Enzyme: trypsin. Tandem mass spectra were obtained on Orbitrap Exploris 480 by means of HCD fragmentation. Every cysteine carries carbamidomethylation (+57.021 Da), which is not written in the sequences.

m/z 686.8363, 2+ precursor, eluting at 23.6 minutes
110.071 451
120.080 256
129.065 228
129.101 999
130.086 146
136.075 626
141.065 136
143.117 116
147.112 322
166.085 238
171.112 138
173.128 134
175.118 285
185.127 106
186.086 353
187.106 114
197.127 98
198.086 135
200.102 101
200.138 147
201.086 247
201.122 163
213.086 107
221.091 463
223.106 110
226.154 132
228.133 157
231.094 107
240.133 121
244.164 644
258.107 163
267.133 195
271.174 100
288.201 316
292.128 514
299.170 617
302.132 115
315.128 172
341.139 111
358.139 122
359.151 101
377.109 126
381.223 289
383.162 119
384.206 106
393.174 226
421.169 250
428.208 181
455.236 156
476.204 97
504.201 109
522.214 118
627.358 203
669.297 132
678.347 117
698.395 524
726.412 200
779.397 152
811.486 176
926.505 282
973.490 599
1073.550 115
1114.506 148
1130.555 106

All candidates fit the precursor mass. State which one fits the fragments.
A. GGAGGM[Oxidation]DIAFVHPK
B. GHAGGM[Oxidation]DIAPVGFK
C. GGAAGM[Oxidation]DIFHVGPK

The answer is GGAGGM[Oxidation]DIAFVHPK, option A.

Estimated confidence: very high, 99%
Marked peaks: {"H immonium": 110.07, "F immonium": 120.08, "y1-H2O+": 129.10, "y1-NH3+": 130.09, "y1+": 147.11, "b3+": 186.09, "y2-H2O+": 226.15, "y2+": 244.16, "int(GGM[Oxidation]D)": 377.11, "y3+": 381.22, "int(AFVH)": 455.24, "y5+": 627.36, "y6+": 698.40, "y8+": 926.51, "y10+": 1130.56}